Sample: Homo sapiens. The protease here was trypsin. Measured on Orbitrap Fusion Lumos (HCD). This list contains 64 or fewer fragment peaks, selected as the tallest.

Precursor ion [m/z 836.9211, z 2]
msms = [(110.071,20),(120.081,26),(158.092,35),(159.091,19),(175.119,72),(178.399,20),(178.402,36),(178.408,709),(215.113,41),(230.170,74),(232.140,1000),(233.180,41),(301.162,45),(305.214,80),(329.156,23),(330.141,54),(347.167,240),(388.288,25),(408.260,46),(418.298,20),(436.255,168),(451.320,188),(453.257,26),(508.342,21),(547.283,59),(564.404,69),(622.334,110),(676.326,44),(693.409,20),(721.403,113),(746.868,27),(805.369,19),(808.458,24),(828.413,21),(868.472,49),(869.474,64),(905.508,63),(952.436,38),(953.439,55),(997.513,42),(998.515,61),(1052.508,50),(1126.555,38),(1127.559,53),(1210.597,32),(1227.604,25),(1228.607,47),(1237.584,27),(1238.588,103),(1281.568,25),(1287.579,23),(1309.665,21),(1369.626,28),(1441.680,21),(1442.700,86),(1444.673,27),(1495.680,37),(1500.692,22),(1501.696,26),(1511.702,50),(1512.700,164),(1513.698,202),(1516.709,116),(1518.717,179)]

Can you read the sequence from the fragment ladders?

A precursor at m/z 836.9211 with charge 2+ means a neutral mass of 1671.828 Da.

y series, C-terminal residue first, counted from water plus a proton (19.018):
y1 175.119: +156.101 = R
y2 232.140: +57.021 = G
y3 347.167: +115.027 = a gap consistent with D
y5 547.283: +200.116 = perhaps L/I + S, or T + V (order unknown)
y6 676.326: +129.043 = E
y7 805.369: +129.043 = E
y8 952.436: +147.067 = F
y10 1237.584: +285.148 = perhaps E + R, or V + W (order unknown)
MH+ - last y ion: 435.25 = M with the terminal +304.21

b series from the N-terminal end, starting value H+ (1.007):
b1 436.255: +435.248 = M with the terminal +304.21
b2 622.334: +186.079 = W
b3 721.403: +99.069 = V
b4 868.472: +147.069 = F
b5 997.513: +129.041 = E
b6 1126.555: +129.042 = E
b7 1227.604: +101.049 = T

From b 1227.604, y 347.167 and the neutral mass: 99.07 = V

Combined: [TMTpro]-MWVFEETV[gap 115.027]GR. These steps give only the mass of each gap.

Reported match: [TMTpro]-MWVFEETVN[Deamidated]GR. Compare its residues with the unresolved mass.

115.027: N[Deamidated], 115.027 by calculation
Calculated mass 1671.825 Da; observed 1671.828 Da.

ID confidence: very strong, 99%
Annotation: [(175.119, "y1"), (232.140, "y2"), (347.167, "y3"), (547.283, "y5"), (676.326, "y6"), (805.369, "y7"), (952.436, "y8"), (1237.584, "y10"), (436.255, "b1"), (622.334, "b2"), (721.403, "b3"), (868.472, "b4"), (997.513, "b5"), (1126.555, "b6"), (1227.604, "b7"), (158.092, "y1-NH3"), (215.113, "y2-NH3"), (329.156, "y3-H2O"), (330.141, "y3-NH3"), (408.260, "a1"), (693.409, "a3"), (828.413, "precursor-NH3++"), (120.081, "imm F"), (159.091, "imm W"), (305.214, "tag ion"), (1127.559, "b6 iso1")]